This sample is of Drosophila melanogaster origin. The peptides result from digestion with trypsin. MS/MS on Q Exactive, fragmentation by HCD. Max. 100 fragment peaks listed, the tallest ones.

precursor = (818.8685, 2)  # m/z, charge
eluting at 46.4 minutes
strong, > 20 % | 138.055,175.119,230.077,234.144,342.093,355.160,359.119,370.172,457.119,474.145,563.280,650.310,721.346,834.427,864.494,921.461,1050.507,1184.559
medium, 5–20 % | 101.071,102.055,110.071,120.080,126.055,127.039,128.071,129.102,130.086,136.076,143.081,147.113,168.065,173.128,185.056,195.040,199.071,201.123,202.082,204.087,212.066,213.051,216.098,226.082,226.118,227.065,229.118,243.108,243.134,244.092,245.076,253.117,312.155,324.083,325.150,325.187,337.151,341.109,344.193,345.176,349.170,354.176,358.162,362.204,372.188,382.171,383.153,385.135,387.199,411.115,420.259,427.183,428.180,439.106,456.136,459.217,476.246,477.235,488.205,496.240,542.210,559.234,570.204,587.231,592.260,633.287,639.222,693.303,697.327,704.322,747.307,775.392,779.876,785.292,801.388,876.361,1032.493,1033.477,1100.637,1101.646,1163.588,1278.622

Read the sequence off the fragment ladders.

The neutral mass calculated from the precursor m/z 818.8685 and charge 2+ is 1635.722 Da.

y series (read from the C-terminus; start 19.018, water plus a proton):
y1 147.113: +128.095 = K
y2 234.144: +87.031 = S
y3 362.204: +128.060 = Q
y4 476.246: +114.042 = N
y5 563.280: +87.034 = S
y6 650.310: +87.030 = S
y7 721.346: +71.036 = A
y8 834.427: +113.081 = L/I
y9 921.461: +87.034 = S
y10 1050.507: +129.046 = E
y11 1163.588: +113.081 = L/I
y12 1278.622: +115.034 = D
From the last y ion to the whole peptide (MH+): 358.11 = an unassigned stretch

The b-ion series, read from the N-terminus, with a start of 1.007 (one proton):
b2 230.077: +229.070 = a gap that fits D + N (order open)
b3 359.119: +129.042 = E
b4 474.145: +115.026 = D
b5 587.231: +113.086 = L/I

From these steps alone: [229.070]EDLESLASSNQSK. Each L may be isoleucine.

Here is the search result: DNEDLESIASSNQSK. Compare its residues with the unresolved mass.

DN weighs 229.070, for the gap of 229.070.
Total: 1635.722 Da calculated, 1635.722 Da from the precursor.

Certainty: 0.99
Peak labels: 101.071: imm. Q | 102.055: imm. E | 129.102: y1-H2O | 130.086: y1-NH3 | 147.113: y1 | 173.128: int. SI-CO | 201.123: int. SI | 202.082: a2 | 212.066: b2-H2O | 213.051: b2-NH3 | 216.098: int. QS | 226.082: int. NE-H2O | 227.065: int. ED-H2O | 229.118: int. DL | 230.077: b2 | 234.144: y2 | 243.108: int. NQ | 243.134: int. LE | 244.092: int. NE | 245.076: int. ED | 341.109: b3-H2O | 342.093: b3-NH3 | 344.193: y3-H2O | 345.176: y3-NH3 | 358.162: int. EDL | 359.119: b3 | 362.204: y3 | 456.136: b4-H2O | 457.119: b4-NH3 | 459.217: y4-NH3 | 474.145: b4 | 476.246: y4 | 559.234: a5 | 563.280: y5 | 570.204: b5-NH3 | 587.231: b5 | 633.287: y6-NH3 | 650.310: y6 | 721.346: y7 | 785.292: b7-H2O | 834.427: y8 | 921.461: y9 | 1032.493: y10-H2O | 1033.477: y10-NH3 | 1050.507: y10 | 1163.588: y11 | 1278.622: y12